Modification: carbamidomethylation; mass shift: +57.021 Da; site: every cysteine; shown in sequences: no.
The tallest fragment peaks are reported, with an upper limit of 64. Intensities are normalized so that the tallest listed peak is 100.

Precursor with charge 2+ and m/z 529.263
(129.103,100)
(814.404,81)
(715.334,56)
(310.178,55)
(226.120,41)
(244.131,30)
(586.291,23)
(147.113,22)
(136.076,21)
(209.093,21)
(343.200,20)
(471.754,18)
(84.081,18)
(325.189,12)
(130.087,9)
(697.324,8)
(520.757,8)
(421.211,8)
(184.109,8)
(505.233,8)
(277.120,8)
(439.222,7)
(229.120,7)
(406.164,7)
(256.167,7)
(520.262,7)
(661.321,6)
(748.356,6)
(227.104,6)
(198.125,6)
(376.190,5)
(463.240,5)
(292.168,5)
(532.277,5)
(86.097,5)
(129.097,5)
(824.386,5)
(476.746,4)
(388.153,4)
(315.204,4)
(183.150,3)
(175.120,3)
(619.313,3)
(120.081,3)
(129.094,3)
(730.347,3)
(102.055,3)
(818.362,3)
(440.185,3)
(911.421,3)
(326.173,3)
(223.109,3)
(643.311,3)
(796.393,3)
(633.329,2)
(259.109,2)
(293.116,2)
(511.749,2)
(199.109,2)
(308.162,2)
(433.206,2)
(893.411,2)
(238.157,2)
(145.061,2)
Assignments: 147.113 is y1, 310.178 is y2, 439.222 is y3, 586.291 is y4, 715.334 is y5, 814.404 is y6, 471.754 is y7++, 244.131 is b2, 343.200 is b3, 619.313 is b5, 748.356 is b6, 911.421 is b7, 129.103 is y1-H2O, 130.087 is y1-NH3, 292.168 is y2-H2O, 421.211 is y3-H2O, 697.324 is y5-H2O, 796.393 is y6-H2O, 463.240 is y7-NH3++, 226.120 is b2-H2O, 227.104 is b2-NH3, 325.189 is b3-H2O, 326.173 is b3-NH3, 730.347 is b6-H2O, 893.411 is b7-H2O, 315.204 is a3, 520.262 is parent-H2O++, 520.757 is parent-NH3++, 229.120 is int VE, 259.109 is int EF-H2O, 277.120 is int EF, 293.116 is int EY, 376.190 is int VEF, 388.153 is int EFE-H2O, 406.164 is int EFE, 440.185 is int FEY, 505.233 is int VEFE, 84.081 is imm. K-NH3, 102.055 is imm. E, 120.081 is imm. F, 136.076 is imm. Y
Proposed peptides: {"DKVEFEYK": "near certain"}
PTMs: none
Molecular formula: C49H72N10O16
Theoretical neutral mass: 1056.5128 Da
Bonds covered: 7 of 7
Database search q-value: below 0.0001
Order not fixed by the main ion series: none

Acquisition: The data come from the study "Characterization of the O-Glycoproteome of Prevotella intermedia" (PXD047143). Species: Prevotella intermedia ATCC 25611 = DSM 20706. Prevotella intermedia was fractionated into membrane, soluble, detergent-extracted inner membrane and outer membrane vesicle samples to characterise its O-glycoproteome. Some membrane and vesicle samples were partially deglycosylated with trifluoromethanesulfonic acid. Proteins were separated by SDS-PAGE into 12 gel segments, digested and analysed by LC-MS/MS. Sample details: strain: ATCC 25611. Digestion of the proteins employed trypsin. Tandem mass spectra were obtained on Orbitrap Fusion Lumos.